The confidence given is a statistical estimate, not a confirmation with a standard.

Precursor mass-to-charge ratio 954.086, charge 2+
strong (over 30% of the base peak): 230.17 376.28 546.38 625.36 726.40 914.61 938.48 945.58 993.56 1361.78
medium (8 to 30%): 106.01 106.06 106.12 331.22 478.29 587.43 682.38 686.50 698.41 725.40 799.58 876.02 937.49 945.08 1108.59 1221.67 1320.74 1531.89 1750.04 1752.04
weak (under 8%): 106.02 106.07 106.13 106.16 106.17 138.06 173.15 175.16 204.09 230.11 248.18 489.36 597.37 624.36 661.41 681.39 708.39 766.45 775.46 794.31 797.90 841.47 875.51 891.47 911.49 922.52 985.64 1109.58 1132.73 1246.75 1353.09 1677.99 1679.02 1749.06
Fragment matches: {"y1 +K[+229.1629]": 376.28, "y2 +L": 489.36, "y3 +G": 546.38, "y4 +D": 661.41, "y8": 1108.59, "y9 +I": 1221.67, "y10 +V": 1320.74, "b1 +[+229.1629]-K[+229.1629]": 587.43, "b2 +V": 686.50, "b3 +I": 799.58, "b7": 1246.75, "b8 +D": 1361.78, "b8^2": 681.39, "b10 +GL": 1531.89, "b10^2": 766.45, "parent-H2O^2": 945.08, "parent-NH3^2": 945.58, "tag ion": 230.17}
Candidates, best first: {"[+229.1629]-K[+229.1629]VINAFDDGLK[+229.1629]": 0.99}
PTMs: a TMT 6/10/11-plex tag on the N-terminus, a TMT 6/10/11-plex tag on K1 and a TMT 6/10/11-plex tag on K11
Elemental formula: C79[13C]12H150N17[15N]3O23
Intensity explained: 40%
Bond coverage: 7 of 10
Neutral mass: 1906.157 Da
Residues the ladder does not order: N4-D7

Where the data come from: Organism: Rattus norvegicus. The study asks how gonadotropin-releasing hormone (GnRH) stimulation changes protein abundance and protein phosphorylation in the rat adenohypophysis, in relation to FSH synthesis and secretion. Male rats received a GnRH analog (gonadorelin) or served as negative controls, three pooled replicates per group. Samples were TMT-labelled, combined, fractionated by high-pH HPLC and analysed for the proteome and an IMAC-enriched phosphoproteome. Recorded for this sample: material: adenohypophysis; multiplexed conditions: negative control and GnRH (gonadorelin) treated. The protease here was trypsin. Instrument used: Q Exactive HF. Fragmentation used: HCD.